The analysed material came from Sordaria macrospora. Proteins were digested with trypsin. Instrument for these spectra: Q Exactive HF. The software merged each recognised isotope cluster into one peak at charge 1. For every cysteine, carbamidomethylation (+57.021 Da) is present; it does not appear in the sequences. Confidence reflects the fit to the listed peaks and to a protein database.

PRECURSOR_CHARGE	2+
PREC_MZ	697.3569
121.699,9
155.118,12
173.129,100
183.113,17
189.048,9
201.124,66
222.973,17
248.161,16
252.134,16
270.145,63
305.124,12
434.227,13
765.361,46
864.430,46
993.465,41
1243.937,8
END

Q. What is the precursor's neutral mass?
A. (m/z − 1.00728) × 2 = 1392.699 Da.

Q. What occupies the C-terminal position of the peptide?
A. K, lysine.

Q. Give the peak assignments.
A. 248.16 y2 +TK | 434.23 y4 +GE | 765.36 y7 +TTE | 864.43 y8 +V | 993.47 y9 +E | 201.12 b2 +IS | 183.11 b2-H2O | 270.15 b3-H2O | 173.13 a2

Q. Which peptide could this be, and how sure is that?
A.
* ISSLEVTTEGETK | confident